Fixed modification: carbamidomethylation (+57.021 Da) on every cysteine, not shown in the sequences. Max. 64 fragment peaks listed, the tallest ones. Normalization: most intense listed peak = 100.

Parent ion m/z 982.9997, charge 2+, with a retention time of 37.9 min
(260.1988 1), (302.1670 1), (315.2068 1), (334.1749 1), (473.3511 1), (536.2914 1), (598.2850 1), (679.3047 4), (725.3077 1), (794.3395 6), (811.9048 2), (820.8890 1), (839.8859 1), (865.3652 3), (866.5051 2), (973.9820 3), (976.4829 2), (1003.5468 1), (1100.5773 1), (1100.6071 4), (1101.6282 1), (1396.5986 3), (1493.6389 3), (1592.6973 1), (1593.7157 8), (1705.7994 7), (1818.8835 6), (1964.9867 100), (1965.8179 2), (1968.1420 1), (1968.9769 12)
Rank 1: PVFGYDDAPHGHAEVILK, 0.90
PTMs: none
Theoretical neutral mass: 1963.9792 Da
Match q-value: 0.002
Taxon: Caulobacter vibrioides
Neutral mass: 1963.985 Da
Specificity: one end was not made by the enzyme
Order not shown by the fragments: P1-D6, P9-H10, G11-E14
Identified fragments:
ion	m/z
y2	260.1988
b6	679.3047
b7	794.3395
b8	865.3652
y8	866.5051
precursor-H2O++	973.9820
y10	1100.6071
b14	1493.6389
b15	1592.6973
b16	1705.7994
b17	1818.8835
precursor	1964.9867

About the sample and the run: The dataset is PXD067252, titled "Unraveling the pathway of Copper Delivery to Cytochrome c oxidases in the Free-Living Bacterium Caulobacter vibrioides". organism=Caulobacter vibrioides NA1000. Cleaved with trypsin. Instrument for these spectra: timsTOF Pro.